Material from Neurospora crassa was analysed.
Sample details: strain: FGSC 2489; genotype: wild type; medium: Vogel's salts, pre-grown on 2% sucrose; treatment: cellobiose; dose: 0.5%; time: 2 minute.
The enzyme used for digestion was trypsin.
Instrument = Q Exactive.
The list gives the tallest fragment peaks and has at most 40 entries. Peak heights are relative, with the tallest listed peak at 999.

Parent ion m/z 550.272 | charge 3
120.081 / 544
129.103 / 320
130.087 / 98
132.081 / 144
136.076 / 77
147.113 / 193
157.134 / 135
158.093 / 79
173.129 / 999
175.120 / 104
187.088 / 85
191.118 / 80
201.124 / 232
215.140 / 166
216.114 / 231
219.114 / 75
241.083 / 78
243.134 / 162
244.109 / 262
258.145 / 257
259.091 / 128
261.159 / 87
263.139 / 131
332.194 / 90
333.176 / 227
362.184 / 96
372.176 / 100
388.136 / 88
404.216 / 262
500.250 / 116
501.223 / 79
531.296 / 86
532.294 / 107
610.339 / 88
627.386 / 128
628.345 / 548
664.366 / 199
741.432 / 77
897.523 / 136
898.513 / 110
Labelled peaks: 120.08 -> imm. F, 129.10 -> y1-H2O+, 130.09 -> y1-NH3+, 147.11 -> y1+, 215.14 -> a2+, 243.13 -> b2+, 258.15 -> y2-H2O+, 332.19 -> int. AIF, 333.18 -> y3+, 372.18 -> b3+, 388.14 -> int. EEE, 404.22 -> y4+, 501.22 -> b4+, 664.37 -> y6+
Possible peptides:
1. IEEELADNAIFAGEK - 99%
Modifications: none
Formula: C72H113N17O27
Matched intensity: 39%
Bond coverage: 7 of 14
Protein: Enolase (emp-7, Q7RV85)
Organism: Neurospora crassa